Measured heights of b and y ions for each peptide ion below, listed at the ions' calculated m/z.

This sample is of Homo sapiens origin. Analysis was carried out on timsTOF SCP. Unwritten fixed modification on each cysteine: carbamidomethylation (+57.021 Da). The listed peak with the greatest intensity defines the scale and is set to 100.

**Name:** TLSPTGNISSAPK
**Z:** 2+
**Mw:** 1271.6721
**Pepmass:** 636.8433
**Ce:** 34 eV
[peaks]
244.166	79 y2;
302.171	64 b3;
402.235	15 y4;
489.267	53 y5;
602.351	88 y6;
716.394	56 y7;
773.415	78 y8;
874.463	44 y9;
971.516	60 y10;
1058.548	100 y11

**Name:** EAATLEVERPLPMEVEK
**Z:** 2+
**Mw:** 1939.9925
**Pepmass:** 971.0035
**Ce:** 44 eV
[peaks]
375.224	100 y3;
504.266	57 y4;
615.298	78 b6;
732.360	70 y6;
843.409	62 b8;
942.496	59 y8;
999.511	53 b9;
1209.647	28 b11;
1227.640	78 y10;
1455.751	9 y12

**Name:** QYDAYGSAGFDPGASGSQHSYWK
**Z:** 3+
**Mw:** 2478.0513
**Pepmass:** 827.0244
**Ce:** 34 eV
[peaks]
407.156	47 b3;
478.193	44 b4;
496.255	34 y3;
540.249	44 y9^2;
583.287	35 y4;
604.278	73 y11^2;
641.257	36 b5;
652.805	42 y12^2;
698.278	23 b6;
710.318	100 y13^2;
720.346	23 y5;
783.852	54 y14^2;
785.310	28 b7;
812.363	55 y15^2;
847.882	70 y16^2;
891.398	58 y17^2;
919.908	54 y18^2;
1001.440	47 y19^2;
1036.958	62 y20^2;
1060.437	18 b10;
1079.490	5 y9;
1094.472	31 y21^2;
1175.464	36 b11

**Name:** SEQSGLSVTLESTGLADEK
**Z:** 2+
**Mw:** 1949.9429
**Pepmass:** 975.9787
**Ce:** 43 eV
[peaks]
489.194	56 b5;
689.310	41 b7;
820.405	63 y8;
949.447	27 y9;
1062.531	100 y10

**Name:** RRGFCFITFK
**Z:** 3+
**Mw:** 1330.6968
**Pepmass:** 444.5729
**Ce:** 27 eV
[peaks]
294.181	69 y2;
395.229	58 y3;
412.703	68 b6^2;
469.245	100 b7^2;
508.313	31 y4;
519.769	76 b8^2;
593.303	85 b9^2;
677.330	32 b5